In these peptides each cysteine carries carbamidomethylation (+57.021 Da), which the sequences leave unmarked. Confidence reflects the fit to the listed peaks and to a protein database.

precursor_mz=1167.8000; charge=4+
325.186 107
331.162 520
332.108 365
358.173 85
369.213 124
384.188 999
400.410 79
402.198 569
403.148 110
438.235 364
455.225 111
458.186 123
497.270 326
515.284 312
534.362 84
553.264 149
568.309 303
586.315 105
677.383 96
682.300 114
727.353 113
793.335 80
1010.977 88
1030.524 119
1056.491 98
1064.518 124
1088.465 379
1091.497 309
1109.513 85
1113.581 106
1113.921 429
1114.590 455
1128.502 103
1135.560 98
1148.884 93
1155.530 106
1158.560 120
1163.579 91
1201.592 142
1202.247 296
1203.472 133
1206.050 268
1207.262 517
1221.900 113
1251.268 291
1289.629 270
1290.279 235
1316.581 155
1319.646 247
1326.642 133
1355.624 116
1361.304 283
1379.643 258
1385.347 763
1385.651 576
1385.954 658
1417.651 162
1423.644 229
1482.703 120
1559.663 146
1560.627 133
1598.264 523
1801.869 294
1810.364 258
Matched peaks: 384.188 b4-18, 402.198 b4, 1598.264 y26^2, 331.162 b3, 1088.465 y8, 332.108 SED internal, 438.235 y3, 497.270 b5-18, 515.284 b5, 1091.497 y17^2, 568.309 b6-18, 1801.869 y30-18^2, 1251.268 y31^3, 1289.629 y32^3, 1206.050 y19^2, 1316.581 y10, 553.264 y4, 1559.663 y12, 1203.472 y9, 1064.518 b20-17^2, 1482.703 b27-17^2, 682.300 y5, 403.148 ASED internal, 1155.530 y18^2, 586.315 b6, 1128.502 b11-17, 793.335 y6-18
Top hit: TQTAIASEDMPNTLTEAEKLLTQHEN[Deamidated]IKNEIDNYEEDYQK
Chance of being right: 40%
Close rivals: TQTAIASEDMPNTLTEAEKLLTQHENIKN[Deamidated]EIDNYEEDYQK [40%]; TQTAIASEDMPNTLTEAEKLLTQ[Deamidated]HENIKNEIDNYEEDYQK [5%]
From protein: Spectrin beta chain, non-erythrocytic 1 (SPTBN1, Q01082) | Protein positions: 1081-1120 | Observed mass: 4667.171 Da

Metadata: The sample derives from Homo sapiens. Experimental condition: material: colon mucosa biopsy (sigmoid); clinical group: ulcerative colitis (non-inflamed tissue); method: nanoLC C18, Q Exactive Plus, positive DDA, label-free. The proteins had been digested by trypsin. Note that fragmentation was by HCD.